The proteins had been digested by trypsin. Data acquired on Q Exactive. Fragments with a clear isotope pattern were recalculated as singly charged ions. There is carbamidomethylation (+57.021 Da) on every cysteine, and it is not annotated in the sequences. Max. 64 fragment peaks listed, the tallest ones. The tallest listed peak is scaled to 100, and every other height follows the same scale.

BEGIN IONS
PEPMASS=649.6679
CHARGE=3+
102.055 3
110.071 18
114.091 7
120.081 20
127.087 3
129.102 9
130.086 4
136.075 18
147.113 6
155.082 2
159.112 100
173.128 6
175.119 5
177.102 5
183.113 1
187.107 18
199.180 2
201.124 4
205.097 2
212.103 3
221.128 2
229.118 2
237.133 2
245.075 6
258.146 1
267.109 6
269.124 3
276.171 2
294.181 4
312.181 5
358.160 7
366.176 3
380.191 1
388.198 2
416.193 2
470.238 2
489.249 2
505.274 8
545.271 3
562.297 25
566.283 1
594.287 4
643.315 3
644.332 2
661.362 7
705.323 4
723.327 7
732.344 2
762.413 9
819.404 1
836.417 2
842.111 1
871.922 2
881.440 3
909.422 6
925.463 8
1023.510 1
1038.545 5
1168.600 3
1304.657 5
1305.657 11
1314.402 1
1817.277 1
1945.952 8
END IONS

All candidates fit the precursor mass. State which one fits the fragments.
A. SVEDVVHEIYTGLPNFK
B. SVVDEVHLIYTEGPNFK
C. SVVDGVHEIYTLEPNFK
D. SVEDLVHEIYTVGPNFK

SVEDLVHEIYTVGPNFK, labeled D. Number of matched b and y ions: 4 for A, 5 for B, 4 for C and 11 for D.

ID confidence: 0.99
Matched peaks:
- 147.11: y1
- 294.18: y2
- 505.27: y4
- 562.30: y5
- 661.36: y6
- 762.41: y7
- 925.46: y8
- 1038.55: y9
- 1304.66: y11
- 187.11: b2
- 909.42: b8
- 129.10: y1-H2O
- 130.09: y1-NH3
- 276.17: y2-H2O
- 545.27: y5-NH3
- 644.33: y6-NH3
- 159.11: a2
- 127.09: internal GP-CO
- 155.08: internal GP
- 173.13: internal TV-CO
- 183.11: internal TV-H2O
- 201.12: internal TV
- 212.10: internal PN
- 229.12: internal VE
- 237.13: internal VH
- 245.08: internal ED
- 258.15: internal TVG
- 267.11: internal HE
- 269.12: internal GPN
- 358.16: internal EDL
- 366.18: internal VHE
- 380.19: internal HEI
- 416.19: internal GPNF
- 102.06: immonium E
- 110.07: immonium H
- 120.08: immonium F
- 136.08: immonium Y